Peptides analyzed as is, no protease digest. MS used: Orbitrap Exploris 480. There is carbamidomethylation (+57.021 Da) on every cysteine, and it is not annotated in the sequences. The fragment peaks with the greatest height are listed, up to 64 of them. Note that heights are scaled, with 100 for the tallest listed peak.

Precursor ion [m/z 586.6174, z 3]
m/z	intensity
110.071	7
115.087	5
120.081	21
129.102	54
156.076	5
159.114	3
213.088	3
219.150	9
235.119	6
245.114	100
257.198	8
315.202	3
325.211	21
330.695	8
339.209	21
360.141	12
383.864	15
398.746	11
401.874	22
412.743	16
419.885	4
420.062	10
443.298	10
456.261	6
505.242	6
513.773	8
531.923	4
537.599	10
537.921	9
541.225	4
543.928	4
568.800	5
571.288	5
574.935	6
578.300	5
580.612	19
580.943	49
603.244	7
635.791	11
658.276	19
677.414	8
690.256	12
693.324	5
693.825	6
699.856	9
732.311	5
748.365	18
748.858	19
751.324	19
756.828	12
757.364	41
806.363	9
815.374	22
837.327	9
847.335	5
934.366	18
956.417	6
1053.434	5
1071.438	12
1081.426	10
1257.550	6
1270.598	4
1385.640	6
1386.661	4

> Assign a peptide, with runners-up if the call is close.
KKSVPHFSDEDKDPE
Assignment confidence: almost certain

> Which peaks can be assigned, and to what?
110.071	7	H immonium
115.087	5	unknown
120.081	21	F immonium
129.102	54	b2++
156.076	5	unknown
159.114	3	unknown
213.088	3	internal-DP
219.150	9	unknown
235.119	6	internal-PH
245.114	100	y2
257.198	8	b2
315.202	3	internal-KSV
325.211	21	unknown
330.695	8	b6-NH3++
339.209	21	b6++
360.141	12	y3
383.864	15	unknown
398.746	11	unknown
401.874	22	unknown
412.743	16	b7++
419.885	4	unknown
420.062	10	unknown
443.298	10	b4
456.261	6	b8++
505.242	6	unknown
513.773	8	b9++
531.923	4	unknown
537.599	10	unknown
537.921	9	unknown
541.225	4	y9++
543.928	4	unknown
568.800	5	unknown
571.288	5	unknown
574.935	6	unknown
578.300	5	b10++
580.612	19	precursor-H2O+++
580.943	49	precursor-NH3+++
603.244	7	unknown
635.791	11	unknown
658.276	19	y11++
677.414	8	b6
690.256	12	unknown
693.324	5	unknown
693.825	6	unknown
699.856	9	b12++
732.311	5	y6
748.365	18	b13-H2O++
748.858	19	b13-NH3++
751.324	19	y13++
756.828	12	unknown
757.364	41	b13++
806.363	9	y14-H2O++
815.374	22	y14++
837.327	9	unknown
847.335	5	y7
934.366	18	y8
956.417	6	unknown
1053.434	5	unknown
1071.438	12	unknown
1081.426	10	y9
1257.550	6	unknown
1270.598	4	b11
1385.640	6	unknown
1386.661	4	unknown

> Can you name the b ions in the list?
b2, b4, b6, b7, b8, b9, b10, b11, b12 and b13.

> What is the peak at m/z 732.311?
The peak at m/z 732.311 is assigned to y6, which represents the last 6 residues (EDKDPE), charge 1+.